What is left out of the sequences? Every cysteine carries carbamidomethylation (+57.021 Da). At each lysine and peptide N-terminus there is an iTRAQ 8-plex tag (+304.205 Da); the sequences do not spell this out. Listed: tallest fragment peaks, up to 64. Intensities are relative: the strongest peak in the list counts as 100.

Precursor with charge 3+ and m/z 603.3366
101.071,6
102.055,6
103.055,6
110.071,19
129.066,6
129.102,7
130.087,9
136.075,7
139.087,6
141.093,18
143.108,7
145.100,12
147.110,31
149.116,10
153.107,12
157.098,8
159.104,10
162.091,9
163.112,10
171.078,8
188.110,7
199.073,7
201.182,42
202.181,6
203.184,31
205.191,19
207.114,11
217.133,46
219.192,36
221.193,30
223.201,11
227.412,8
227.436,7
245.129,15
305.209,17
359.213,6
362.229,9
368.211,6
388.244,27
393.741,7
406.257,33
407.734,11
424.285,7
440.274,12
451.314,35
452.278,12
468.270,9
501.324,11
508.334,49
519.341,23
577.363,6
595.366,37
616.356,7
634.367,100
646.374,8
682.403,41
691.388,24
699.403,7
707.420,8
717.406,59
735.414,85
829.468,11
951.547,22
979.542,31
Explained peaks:
internal-PF-CO: 217.13
internal-PF: 245.13
tag ion: 305.21
b1: 406.26
y1: 451.31
b2-H2O: 501.32
y2: 508.33
b2: 519.34
y3-H2O: 577.36
y3: 595.37
b3-H2O: 616.36
b3: 634.37
y4: 682.40
a4: 707.42
b4-H2O: 717.41
b4: 735.41
y5: 829.47
b6: 979.54
Top hit: TLDTPFFSSGK
Estimated confidence: 0.99
Mods: only the fixed ones; Formula: C69[13C]14H130N18[15N]2O24; Precursor mass error: -5.4 ppm; Intensity explained: 51%; Backbone bonds with an ion: 9 of 10; Protein match: Centromere protein C (CENPC, A0A8C2PMG3); Protein's organism: Capra hircus; Measured neutral mass: 1806.988 Da; Residues whose order the peaks leave open: P5-F6

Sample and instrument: The biological material was derived from Capra hircus. Recorded for this sample: strain: Anhui white goat; material: ovary; itraq mix: prepubertal and pubertal ovaries. Digest: trypsin. Spectra from Q Exactive HF.